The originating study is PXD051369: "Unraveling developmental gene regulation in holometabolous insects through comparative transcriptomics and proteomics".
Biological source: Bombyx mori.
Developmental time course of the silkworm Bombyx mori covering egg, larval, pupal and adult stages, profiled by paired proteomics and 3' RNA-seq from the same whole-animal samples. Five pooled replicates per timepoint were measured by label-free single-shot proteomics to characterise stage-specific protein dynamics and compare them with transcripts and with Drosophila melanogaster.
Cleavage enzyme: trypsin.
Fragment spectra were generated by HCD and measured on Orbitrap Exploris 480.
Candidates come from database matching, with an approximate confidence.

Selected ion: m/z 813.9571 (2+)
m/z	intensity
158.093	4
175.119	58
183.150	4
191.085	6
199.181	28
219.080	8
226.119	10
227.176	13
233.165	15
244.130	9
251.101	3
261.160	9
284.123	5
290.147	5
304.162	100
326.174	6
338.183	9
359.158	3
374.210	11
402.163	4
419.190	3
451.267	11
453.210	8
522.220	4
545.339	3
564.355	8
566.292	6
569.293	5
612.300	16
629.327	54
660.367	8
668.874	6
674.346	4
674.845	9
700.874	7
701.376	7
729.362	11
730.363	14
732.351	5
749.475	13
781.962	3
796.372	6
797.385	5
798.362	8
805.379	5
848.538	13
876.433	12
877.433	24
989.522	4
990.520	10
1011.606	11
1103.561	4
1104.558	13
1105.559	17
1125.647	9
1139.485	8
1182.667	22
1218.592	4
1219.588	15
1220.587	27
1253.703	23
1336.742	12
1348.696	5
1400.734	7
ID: LIM[Oxidation]AGNYVK[Carbamidomethyl]IIYR (low, 45%); alternatively LIM[Oxidation]AGNYVK[Carbamidomethyl]LIYR (low, 45%)
Ions assigned under the best match: y1-NH3 at 158.093; y1 at 175.119; a2 at 199.181; b2 at 227.176; y2 at 338.183; b3 at 374.210; y3 at 451.267; y4 at 564.355; y11-CH4SO++ at 668.874; y11++ at 700.874; y11++ iso1 at 701.376; y5 at 749.475; precursor-CH4SO++ at 781.962; y6 at 848.538; y7 at 1011.606; y8 at 1125.647; y9 at 1182.667; y10 at 1253.703; y11-CH4SO at 1336.742; y11 at 1400.734